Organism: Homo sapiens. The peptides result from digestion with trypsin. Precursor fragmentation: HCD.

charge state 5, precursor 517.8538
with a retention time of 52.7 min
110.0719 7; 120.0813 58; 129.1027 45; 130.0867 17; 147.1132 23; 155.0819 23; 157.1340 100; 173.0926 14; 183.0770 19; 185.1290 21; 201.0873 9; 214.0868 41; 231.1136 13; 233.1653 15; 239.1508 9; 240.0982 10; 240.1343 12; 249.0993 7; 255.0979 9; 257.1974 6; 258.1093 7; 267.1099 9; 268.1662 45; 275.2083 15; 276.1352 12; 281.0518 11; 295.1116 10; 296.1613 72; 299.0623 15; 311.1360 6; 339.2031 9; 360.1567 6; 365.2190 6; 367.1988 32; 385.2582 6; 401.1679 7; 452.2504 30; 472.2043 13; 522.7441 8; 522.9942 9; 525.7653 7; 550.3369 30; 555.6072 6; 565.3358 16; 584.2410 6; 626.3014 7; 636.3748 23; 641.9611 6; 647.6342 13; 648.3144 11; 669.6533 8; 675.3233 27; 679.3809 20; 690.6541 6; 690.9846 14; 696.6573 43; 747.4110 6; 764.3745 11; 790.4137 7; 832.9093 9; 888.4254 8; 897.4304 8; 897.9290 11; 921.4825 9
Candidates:
* EAIAIFM[+15.9949]EHSFKDENQEFQKK	very strong, 99%
Calculated monoisotopic mass: 2584.2268 Da
Backbone bonds with an ion: 12 of 20
Protein match: Guanylate-binding protein 6 (GBP6, Q6ZN66)
Taxon: Homo sapiens
Observed mass: 2584.233 Da
Residues whose order the peaks leave open: E1-A2, I3-I5, S10-D13, N15-Q16, F18-Q19
Peak labels: 110.0719 H immonium; 120.0813 F immonium; 129.1027 y1-H2O; 130.0867 y1-NH3; 147.1132 y1; 173.0926 a2; 183.0770 b2-H2O; 201.0873 b2; 257.1974 y2-H2O; 275.2083 y2; 296.1613 b3-H2O; 367.1988 b4-H2O; 385.2582 y3-H2O; 525.7653 y8++; 550.3369 y4; 555.6072 y13+++; 647.6342 y15+++; 679.3809 y5; 696.6573 y16+++; 764.3745 y12++; 790.4137 y6-NH3; 832.9093 y13++; 888.4254 y14-H2O++; 897.4304 y14++; 897.9290 y14++ 13C; 921.4825 y7